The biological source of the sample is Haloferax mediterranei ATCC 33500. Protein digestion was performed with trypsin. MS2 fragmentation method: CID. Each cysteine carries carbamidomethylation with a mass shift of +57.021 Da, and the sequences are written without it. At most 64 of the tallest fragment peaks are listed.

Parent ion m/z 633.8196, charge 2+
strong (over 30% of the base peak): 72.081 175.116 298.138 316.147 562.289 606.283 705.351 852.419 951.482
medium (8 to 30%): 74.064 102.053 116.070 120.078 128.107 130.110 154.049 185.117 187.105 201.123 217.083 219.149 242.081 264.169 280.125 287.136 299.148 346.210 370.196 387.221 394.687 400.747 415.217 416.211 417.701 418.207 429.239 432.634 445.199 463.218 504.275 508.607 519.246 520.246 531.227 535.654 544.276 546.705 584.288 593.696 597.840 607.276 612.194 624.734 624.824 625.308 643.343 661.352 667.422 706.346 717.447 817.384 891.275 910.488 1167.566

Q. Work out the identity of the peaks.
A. y1 +R (175.116); y3 +NE (418.207); y4 +T (519.246); y5 +S (606.283); y6 +V (705.351); y7 +F (852.419); y8 +V (951.482); y10 +SE (1167.566); y10^2 (584.288); b2 +VS (187.105); b3 +E (316.147); b4 +V (415.217); b5 +F (562.289); b6 +V (661.352); y2-NH3 (287.136); y7-H2O^2 (417.701); b3-H2O (298.138); b5-H2O (544.276); b6-H2O (643.343); a4 (387.221); prec-H2O^2 (624.824); prec-NH3^2 (625.308); int. SE (217.083); int. VFV (346.210); int. SEVF (463.218); Imm-V (72.081); Imm-F (120.078)

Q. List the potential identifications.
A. VSEVFVSTNER
Conf.: 99%

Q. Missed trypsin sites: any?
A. None.